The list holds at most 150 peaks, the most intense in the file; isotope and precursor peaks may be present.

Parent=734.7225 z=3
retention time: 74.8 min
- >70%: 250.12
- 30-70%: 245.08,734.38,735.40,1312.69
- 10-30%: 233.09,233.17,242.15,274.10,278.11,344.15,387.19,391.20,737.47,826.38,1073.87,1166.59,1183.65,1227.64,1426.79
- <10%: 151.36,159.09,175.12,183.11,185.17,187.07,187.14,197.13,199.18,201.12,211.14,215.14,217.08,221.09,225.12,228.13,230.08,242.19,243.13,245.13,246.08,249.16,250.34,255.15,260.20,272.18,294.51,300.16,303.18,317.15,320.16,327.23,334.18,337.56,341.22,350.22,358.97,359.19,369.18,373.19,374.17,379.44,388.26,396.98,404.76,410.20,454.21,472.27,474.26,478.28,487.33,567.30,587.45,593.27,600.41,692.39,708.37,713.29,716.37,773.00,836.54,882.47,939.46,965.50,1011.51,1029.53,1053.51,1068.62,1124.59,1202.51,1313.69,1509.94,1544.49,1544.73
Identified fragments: 260.20 y2 +IK, 388.26 y3 +Q, 487.33 y4 +V, 600.41 y5 +I, 737.47 y6 +H, 836.54 y7 +V, 1068.62 y9 +TM, 1183.65 y10 +D, 1312.69 y11 +E, 278.11 b2 +NY, 391.20 b3 +I, 242.19 y2-H2O, 373.19 b3-H2O, 374.17 b3-NH3, 250.12 a2, 274.10 internal-SGE, 300.16 internal-GEI, 341.22 internal-IVQ, 350.22 internal-VHI, 387.19 internal-ISGE, 478.28 internal-HIVQ, 1313.69 y11 13C
Proposed peptide: NYISGEILEDTMVHIVQIK (firm, 99%)
Chemical formula: C98H160N24O31S
Calculated mass: 2201.1402 Da
Mass error: +2.5 ppm
Intensity explained: 39%
Backbone bonds with an ion: 11 of 18
Precursor neutral mass: 2201.146 Da

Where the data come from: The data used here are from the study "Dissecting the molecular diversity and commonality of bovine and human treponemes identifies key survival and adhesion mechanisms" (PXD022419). Conditions of this sample: organism: Treponema phagedenis; material: cell pellet. Protease: trypsin. Tandem mass spectra were obtained on Q Exactive.